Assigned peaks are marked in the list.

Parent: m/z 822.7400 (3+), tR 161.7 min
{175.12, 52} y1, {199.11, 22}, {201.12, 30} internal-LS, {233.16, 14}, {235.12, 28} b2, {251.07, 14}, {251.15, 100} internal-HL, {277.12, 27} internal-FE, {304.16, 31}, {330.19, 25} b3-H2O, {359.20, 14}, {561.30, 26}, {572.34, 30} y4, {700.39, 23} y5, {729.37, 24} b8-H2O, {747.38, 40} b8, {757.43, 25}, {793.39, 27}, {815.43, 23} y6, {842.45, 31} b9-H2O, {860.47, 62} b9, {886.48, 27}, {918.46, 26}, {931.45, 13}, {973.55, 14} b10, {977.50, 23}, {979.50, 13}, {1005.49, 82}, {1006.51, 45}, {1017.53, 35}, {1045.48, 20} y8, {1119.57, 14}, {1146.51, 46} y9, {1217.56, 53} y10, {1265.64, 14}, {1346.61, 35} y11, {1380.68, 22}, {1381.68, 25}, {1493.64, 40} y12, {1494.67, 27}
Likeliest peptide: HPLSAPGSLIFEATDDDQHLFR (0.99)
Molecular formula: C110H164N30O35
Explained intensity: 57%
Protein's organism: Homo sapiens
Neutral mass: 2465.198 Da

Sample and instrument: Sample from Homo sapiens. Sample details: material: colon mucosa biopsy (sigmoid); clinical group: ulcerative colitis (non-inflamed tissue); method: nanoLC C18, Q Exactive Plus, positive DDA, label-free. MS/MS fragmentation: HCD.